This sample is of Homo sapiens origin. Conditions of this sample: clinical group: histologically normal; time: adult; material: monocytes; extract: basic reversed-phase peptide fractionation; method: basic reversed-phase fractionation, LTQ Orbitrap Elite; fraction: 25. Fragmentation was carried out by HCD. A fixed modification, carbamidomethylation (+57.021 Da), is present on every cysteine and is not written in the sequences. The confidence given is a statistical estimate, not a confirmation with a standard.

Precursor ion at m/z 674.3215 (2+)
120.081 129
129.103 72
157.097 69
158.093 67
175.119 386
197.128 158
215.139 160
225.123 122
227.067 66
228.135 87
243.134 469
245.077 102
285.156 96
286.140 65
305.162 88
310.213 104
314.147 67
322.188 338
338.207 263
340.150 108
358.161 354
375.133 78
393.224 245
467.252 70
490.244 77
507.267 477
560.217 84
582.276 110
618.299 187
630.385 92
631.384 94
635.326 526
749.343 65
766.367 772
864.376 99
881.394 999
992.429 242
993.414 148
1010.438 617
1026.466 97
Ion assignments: 881.39: y7 | 766.37: y6 | 1010.44: y8 | 635.33: y5 | 507.27: y4 | 243.13: internal LE | 175.12: y1 | 358.16: internal LED | 322.19: y2 | 338.21: b3 | 393.22: y3 | 992.43: y8-H2O | 618.30: y5-NH3 | 215.14: internal LE-CO | 197.13: a2 | 993.41: y8-NH3 | 120.08: Imm-F | 225.12: b2 | 582.28: b5 | 340.15: internal LED-H2O | 310.21: a3 | 245.08: internal ED | 1026.47: b9 | 305.16: y2-NH3 | 375.13: internal DMQ | 490.24: y4-NH3 | 467.25: b4 | 314.15: internal QNA | 158.09: y1-NH3 | 227.07: internal ED-H2O | 749.34: y6-NH3
Assignment: [-17.0265]-QLLEDMQNAFR
Assignment confidence: 0.99
Molecular formula: C58H90N16O19S | Error: -0.3 ppm | Share of listed intensity explained: 91% | Bonds covered: 9 of 10 | Source protein: V-type proton ATPase catalytic subunit A (ATP6V1A, P38606) | Location: 603-613 | Protein's organism: Homo sapiens | Neutral mass: 1346.628 Da | Order taken from the database: Q1-L2